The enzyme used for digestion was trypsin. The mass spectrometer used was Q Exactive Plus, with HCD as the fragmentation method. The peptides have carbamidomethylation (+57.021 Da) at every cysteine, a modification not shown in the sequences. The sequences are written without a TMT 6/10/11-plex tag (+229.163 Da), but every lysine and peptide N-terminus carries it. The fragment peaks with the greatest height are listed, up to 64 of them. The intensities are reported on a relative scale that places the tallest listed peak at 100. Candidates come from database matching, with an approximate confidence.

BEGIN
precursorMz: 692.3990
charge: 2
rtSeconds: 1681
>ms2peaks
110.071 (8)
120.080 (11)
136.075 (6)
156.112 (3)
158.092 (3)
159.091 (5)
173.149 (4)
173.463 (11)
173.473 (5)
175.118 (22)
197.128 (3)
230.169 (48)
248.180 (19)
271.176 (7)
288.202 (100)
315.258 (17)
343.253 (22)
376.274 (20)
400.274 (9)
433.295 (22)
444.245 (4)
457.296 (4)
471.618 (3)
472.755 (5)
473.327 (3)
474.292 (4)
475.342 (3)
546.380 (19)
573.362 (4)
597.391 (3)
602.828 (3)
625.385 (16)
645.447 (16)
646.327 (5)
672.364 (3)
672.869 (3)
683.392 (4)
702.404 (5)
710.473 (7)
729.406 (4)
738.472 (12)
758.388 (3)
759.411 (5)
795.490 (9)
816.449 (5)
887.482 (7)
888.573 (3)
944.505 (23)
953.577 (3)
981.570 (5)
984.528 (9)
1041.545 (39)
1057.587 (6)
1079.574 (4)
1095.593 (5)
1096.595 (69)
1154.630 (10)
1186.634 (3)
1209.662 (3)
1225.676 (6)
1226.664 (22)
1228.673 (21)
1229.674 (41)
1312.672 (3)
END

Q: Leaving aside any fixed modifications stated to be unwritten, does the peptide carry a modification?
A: The answer is no.

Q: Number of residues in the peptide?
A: A total of 10 residues.

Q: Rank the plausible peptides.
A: IGPQIGWDLR [99%]

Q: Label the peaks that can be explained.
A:
158.092,y1-NH3
159.091,immonium W
175.118,y1
230.169,tag ion
271.176,y2-NH3
288.202,y2
315.258,a1
343.253,b1
400.274,b2
597.391,a4
625.385,b4
646.327,y5
683.392,precursor-H2O++
710.473,a5
738.472,b5
759.411,y6
795.490,b6
953.577,a7
981.570,b7
984.528,y8
1041.545,y9
1079.574,b8-NH3
1096.595,b8

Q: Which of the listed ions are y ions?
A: y1, y2, y5, y6, y8 and y9.

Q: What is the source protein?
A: Tryptophan synthase (CTHT_0000630, G0RYU7, Chaetomium thermophilum), residues 694 to 703.